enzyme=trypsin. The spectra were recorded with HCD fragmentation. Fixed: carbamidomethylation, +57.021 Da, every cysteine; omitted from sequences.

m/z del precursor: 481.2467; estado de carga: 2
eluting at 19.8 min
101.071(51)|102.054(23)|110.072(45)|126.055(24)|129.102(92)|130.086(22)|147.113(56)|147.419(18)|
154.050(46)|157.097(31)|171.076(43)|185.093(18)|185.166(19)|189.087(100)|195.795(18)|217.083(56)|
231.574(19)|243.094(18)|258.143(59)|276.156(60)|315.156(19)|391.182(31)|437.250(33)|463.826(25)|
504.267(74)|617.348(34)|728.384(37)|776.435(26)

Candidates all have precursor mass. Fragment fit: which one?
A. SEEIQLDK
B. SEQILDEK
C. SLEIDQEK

B.

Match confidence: almost certain
What each peak is: a2 189.087, y1-H2O 129.102, y4 504.267, y2 276.156, y2-H2O 258.143, b2 217.083, y1 147.113, immonium Q 101.071, y6-NH3 728.384, y5 617.348, y3 391.182, immonium E 102.054, y1-NH3 130.086